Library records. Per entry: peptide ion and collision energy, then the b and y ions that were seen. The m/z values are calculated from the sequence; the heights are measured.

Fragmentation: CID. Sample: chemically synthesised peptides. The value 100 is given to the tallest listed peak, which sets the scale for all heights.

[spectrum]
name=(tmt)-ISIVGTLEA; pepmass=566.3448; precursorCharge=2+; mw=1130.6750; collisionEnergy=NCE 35
Product m/z | rel. int. [%] | Ion
---: | ---: | ---:
219.098 | 20.8 | y2
332.182 | 16.7 | y3
490.251 | 16.7 | y5
543.370 | 41.7 | b3
589.319 | 20.8 | y6
642.439 | 37.5 | b4
699.460 | 8.3 | b5
800.508 | 70.9 | b6
913.592 | 100.0 | b7

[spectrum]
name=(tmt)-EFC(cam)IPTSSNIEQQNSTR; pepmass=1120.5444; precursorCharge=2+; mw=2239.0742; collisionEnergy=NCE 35
Product m/z | rel. int. [%] | Ion
---: | ---: | ---:
359.213 | 9.4 | b1
477.242 | 2.1 | y4
506.281 | 13.5 | b2
588.784 | 1.0 | y10++
605.300 | 3.1 | y5
666.312 | 62.5 | b3
731.350 | 2.1 | y13++
733.359 | 16.7 | y6
779.396 | 47.9 | b4
787.892 | 2.1 | y14++
862.401 | 9.4 | y7
876.449 | 3.1 | b5
941.442 | 1.0 | y16++
975.485 | 4.2 | y8
977.496 | 6.2 | b6
1064.528 | 4.2 | b7
1089.528 | 28.1 | y9
1151.560 | 2.1 | b8
1176.560 | 7.3 | y10
1263.592 | 7.3 | y11
1265.603 | 6.2 | b9
1364.640 | 3.1 | y12
1378.687 | 5.2 | b10
1461.693 | 100.0 | y13
1507.730 | 9.4 | b11
1574.777 | 7.3 | y14
1635.789 | 2.1 | b12
1734.807 | 5.2 | y15
1763.847 | 1.0 | b13
1881.876 | 5.2 | y16

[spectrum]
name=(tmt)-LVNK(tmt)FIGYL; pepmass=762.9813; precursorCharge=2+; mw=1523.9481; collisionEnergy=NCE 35
Product m/z | rel. int. [%] | Ion
---: | ---: | ---:
343.254 | 13.0 | b1
442.323 | 9.0 | b2
457.315 | 21.0 | b4++
530.850 | 52.0 | b5++
556.366 | 5.0 | b3
587.392 | 95.0 | b6++
615.902 | 48.0 | b7++
697.434 | 100.0 | b8++
913.624 | 4.0 | b4
969.597 | 5.0 | y6
1060.692 | 4.0 | b5
1083.640 | 15.0 | y7
1173.776 | 2.0 | b6
1182.708 | 15.0 | y8
1230.797 | 2.0 | b7

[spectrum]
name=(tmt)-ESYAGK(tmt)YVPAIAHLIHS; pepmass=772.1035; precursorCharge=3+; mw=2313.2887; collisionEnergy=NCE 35
Product m/z | rel. int. [%] | Ion
---: | ---: | ---:
243.109 | 6.0 | y2
356.193 | 4.0 | y3
359.213 | 2.0 | b1
469.277 | 3.0 | y4
547.816 | 7.0 | b6++
606.336 | 11.0 | y5
609.308 | 3.0 | b3
610.843 | 3.0 | y11++
629.348 | 21.0 | b7++
677.373 | 5.0 | y6
678.882 | 50.0 | b8++
737.367 | 100.0 | b5
789.472 | 2.0 | y12++
790.457 | 2.0 | y7
817.983 | 2.0 | y13++
819.469 | 32.0 | b11++
853.501 | 3.0 | y14++
854.987 | 66.0 | b12++
861.494 | 2.0 | y8
923.517 | 64.0 | b13++
935.033 | 2.0 | y15++
958.547 | 19.0 | y9
978.549 | 5.0 | y16++
980.059 | 73.0 | b14++
1036.601 | 92.0 | b15++
1057.615 | 2.0 | y10
1220.679 | 1.0 | y11
1356.756 | 5.0 | b8
1637.930 | 1.0 | b11
1708.967 | 2.0 | b12